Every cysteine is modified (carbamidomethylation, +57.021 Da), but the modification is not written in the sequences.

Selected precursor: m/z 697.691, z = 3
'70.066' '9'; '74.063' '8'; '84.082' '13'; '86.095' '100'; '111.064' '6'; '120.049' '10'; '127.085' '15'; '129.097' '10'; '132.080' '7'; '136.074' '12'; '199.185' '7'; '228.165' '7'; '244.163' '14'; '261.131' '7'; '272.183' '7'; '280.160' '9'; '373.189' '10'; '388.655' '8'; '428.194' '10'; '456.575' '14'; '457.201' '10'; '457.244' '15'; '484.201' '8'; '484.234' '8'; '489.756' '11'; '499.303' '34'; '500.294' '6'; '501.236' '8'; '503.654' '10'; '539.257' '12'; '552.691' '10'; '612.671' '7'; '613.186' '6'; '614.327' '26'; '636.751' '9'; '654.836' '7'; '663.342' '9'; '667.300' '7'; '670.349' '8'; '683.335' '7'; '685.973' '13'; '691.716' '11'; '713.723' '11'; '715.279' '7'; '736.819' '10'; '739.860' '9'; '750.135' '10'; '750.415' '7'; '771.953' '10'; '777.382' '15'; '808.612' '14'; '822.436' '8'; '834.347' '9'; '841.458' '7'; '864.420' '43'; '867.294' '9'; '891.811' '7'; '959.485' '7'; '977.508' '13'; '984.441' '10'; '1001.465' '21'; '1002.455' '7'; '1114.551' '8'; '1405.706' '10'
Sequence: AMEVAK[Carbamyl]EAGALLSYDPNLR
Conf.: 0.35
Neutral mass: 2090.051 Da
Marked peaks: 499.303 y4; 614.327 y5; 777.382 y6; 864.420 y7; 977.508 y8; 1001.465 b10; 501.236 b10(2+); 1114.551 b11; 959.485 y8-18; 822.436 y15-17(2+); 457.201 b9-17(2+); 984.441 b10-17; 70.066 imm. P; 86.095 imm. L/I; 136.074 imm. Y

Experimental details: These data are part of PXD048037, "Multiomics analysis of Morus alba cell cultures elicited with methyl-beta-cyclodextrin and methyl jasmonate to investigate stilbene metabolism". Sample species: Morus alba. Sample details: material: suspension culture cells; extract: total protein, phenol extraction, tryptic digest. Digestion enzyme: trypsin. How were the spectra acquired? On 6550 iFunnel Q-TOF LC/MS, using CID.